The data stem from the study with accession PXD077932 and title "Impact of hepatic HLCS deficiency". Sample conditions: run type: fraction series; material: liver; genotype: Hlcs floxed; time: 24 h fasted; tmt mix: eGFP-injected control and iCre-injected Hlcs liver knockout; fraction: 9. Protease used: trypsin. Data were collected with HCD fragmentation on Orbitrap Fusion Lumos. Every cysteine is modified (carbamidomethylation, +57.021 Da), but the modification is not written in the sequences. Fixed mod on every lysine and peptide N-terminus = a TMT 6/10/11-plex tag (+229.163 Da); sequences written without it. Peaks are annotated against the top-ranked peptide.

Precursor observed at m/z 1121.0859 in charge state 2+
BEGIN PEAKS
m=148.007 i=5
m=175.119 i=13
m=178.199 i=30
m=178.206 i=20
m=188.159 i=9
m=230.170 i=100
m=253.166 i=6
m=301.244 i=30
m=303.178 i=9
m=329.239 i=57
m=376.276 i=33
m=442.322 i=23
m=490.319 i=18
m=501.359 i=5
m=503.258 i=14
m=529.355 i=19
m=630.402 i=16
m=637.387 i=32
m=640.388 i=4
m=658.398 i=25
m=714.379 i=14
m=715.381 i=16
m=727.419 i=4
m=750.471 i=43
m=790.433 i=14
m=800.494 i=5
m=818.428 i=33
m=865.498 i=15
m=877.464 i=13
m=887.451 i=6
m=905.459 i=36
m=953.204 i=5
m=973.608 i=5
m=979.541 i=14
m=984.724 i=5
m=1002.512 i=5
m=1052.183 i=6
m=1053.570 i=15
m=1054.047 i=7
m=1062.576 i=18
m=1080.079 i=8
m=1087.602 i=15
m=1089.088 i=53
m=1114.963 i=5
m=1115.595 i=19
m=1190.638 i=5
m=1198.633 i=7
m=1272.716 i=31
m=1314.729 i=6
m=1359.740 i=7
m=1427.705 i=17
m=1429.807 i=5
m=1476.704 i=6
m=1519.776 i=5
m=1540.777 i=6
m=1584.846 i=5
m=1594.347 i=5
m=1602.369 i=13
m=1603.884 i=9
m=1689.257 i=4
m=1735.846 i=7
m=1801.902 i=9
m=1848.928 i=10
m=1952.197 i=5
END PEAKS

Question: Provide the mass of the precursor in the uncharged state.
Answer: A neutral mass of 2240.157 Da follows from (m/z − 1.00728) × 2.

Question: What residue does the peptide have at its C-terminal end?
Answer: Lysine, symbol K.

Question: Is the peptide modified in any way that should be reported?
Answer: Yes, the peptide has oxidation on M9.

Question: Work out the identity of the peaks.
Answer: 230.170 = cleaved tag | 301.244 = a1 | 329.239 = b1 | 376.276 = y1 | 442.322 = b2 | 490.319 = y2 | 501.359 = a3 | 529.355 = b3 | 630.402 = a4 | 637.387 = y3 | 640.388 = b4-H2O | 658.398 = b4 | 750.471 = y4 | 790.433 = a5 | 818.428 = b5 | 865.498 = y5 | 877.464 = a6 | 887.451 = b6-H2O | 905.459 = b6 | 979.541 = y6 | 1002.512 = b7 | 1062.576 = y7-CH4SO | 1087.602 = a8 | 1089.088 = precursor-CH4SO++ | 1115.595 = b8 | 1198.633 = b9-CH4SO | 1272.716 = y9-CH4SO | 1359.740 = y10-CH4SO | 1427.705 = b11-CH4SO | 1519.776 = y11-CH4SO | 1735.846 = y13-CH4SO | 1801.902 = b14-CH4SO | 1848.928 = y14-CH4SO

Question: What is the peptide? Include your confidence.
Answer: VLSECSPLM[Oxidation]NDIFNK [99%]

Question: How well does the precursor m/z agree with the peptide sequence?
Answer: The computed m/z is 1121.0866; the error is therefore -0.6 ppm.

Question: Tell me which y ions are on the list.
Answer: y1, y2, y3, y4, y5 and y6.

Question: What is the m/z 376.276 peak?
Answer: The signal at m/z 376.276 corresponds to y1, namely the last residue (K), charge 1+.

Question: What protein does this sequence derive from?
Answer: Coatomer subunit beta (Copb1, Q9JIF7), residues 619 to 633.